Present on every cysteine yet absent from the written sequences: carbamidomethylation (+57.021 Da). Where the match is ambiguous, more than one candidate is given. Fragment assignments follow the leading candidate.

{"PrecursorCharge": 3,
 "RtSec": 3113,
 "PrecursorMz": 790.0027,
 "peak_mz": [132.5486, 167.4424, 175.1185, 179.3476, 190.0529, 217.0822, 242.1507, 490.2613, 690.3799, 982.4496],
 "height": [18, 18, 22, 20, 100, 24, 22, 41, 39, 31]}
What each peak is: 175.1185 is y1 +R, 490.2613 is y4 +VTD, 690.3799 is y6 +SL, 190.0529 is b1 +[+42.0106]-M[+15.9949], 217.0822 is int DT
Suggested sequence: [+42.0106]-M[+15.9949]DTPPLSDSESESDESLVTDR (tentative)
Observed mass: 2366.986 Da

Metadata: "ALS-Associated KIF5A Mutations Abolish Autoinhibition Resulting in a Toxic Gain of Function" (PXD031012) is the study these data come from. The specimen is from Homo sapiens. Sample details: strain: SK-N-AS; material: cell lysate; genotype: V5-KIF5A wild type; treatment: anti-V5 immunoprecipitation; time: 24 h after transfection; extract: V5 immunoprecipitate eluate; method: nanoLC C18, positive mode, DDA, Q Exactive. The proteins were cleaved with trypsin.